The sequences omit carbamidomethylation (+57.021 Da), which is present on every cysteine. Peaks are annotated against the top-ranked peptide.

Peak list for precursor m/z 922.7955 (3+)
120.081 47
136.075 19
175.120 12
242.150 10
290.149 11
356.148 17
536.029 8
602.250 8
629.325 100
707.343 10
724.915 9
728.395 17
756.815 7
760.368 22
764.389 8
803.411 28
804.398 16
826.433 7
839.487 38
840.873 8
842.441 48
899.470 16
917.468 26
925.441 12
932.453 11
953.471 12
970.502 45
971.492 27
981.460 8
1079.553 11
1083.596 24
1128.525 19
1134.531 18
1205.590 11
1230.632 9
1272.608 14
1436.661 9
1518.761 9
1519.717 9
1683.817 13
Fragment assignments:
120.081: F immonium
136.075: Y immonium
175.120: y1
242.150: int IQ
290.149: y2
356.148: int PEE
629.325: y5
707.343: b5
728.395: y6
760.368: b12-NH3^2
803.411: y13-H2O^2
804.398: b6
842.441: y7
899.470: b7-H2O
917.468: b7
925.441: y15^2
953.471: y8-NH3
970.502: y8
1083.596: y9
1230.632: y10
1272.608: b10
1519.717: b12-NH3
1683.817: b13
What it could be:
#1 [Acetyl]-EKPYFPIPEEYTFIQNVPLEDR [99%]
Modifications: acetylation on the N-terminus
Calculated mass: 2765.3588 Da
Mass error: +2.1 ppm
Protein match: Heterogeneous nuclear ribonucleoprotein U (HNRNPU, Q00839)
Protein positions: 463-484
Organism: Homo sapiens
Measured neutral mass: 2765.365 Da

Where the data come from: The origin of the sample is Homo sapiens. Digestion protease: trypsin. The experiment used HCD for fragmentation.